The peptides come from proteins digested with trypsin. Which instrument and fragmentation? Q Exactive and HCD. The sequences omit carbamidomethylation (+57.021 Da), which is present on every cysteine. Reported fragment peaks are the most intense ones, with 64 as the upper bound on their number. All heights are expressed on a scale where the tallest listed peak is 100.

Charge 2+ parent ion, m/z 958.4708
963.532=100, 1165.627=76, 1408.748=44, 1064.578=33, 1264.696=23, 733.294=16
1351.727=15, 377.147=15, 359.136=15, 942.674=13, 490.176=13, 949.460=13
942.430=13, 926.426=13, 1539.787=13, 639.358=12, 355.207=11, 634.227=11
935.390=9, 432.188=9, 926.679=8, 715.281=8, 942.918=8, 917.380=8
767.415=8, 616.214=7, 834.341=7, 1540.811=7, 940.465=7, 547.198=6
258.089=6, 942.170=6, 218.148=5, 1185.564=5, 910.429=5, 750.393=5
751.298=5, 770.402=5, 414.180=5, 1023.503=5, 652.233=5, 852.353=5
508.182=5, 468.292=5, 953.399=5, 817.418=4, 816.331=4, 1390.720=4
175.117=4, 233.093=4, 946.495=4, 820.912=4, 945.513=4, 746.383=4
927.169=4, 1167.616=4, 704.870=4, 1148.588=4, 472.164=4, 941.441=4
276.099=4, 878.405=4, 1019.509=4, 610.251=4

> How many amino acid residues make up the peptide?
19 amino acid residues.

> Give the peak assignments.
218.148 y2 | 355.207 y3 | 468.292 y4 | 639.358 y6 | 767.415 y7 | 963.532 y9 | 1064.578 y10 | 1165.627 y11 | 1264.696 y12 | 1351.727 y13 | 1408.748 y14 | 704.870 y14++ | 1539.787 y15 | 770.402 y15++ | 820.912 y16++ | 276.099 b3 | 377.147 b4 | 508.182 b5 | 652.233 b7 | 751.298 b8 | 852.353 b9 | 953.399 b10 | 750.393 y7-NH3 | 946.495 y9-NH3 | 1148.588 y11-NH3 | 1390.720 y14-H2O | 258.089 b3-H2O | 359.136 b4-H2O | 490.176 b5-H2O | 547.198 b6-H2O | 634.227 b7-H2O | 733.294 b8-H2O | 834.341 b9-H2O | 935.390 b10-H2O | 949.460 prec-H2O++ | 233.093 internal MT

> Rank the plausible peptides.
GSMTMGSVTTPVQGNLHAK [confident, 99%]

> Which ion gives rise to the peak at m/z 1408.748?
The peak at m/z 1408.748 is y14: the last 14 residues (GSVTTPVQGNLHAK), charge 1+.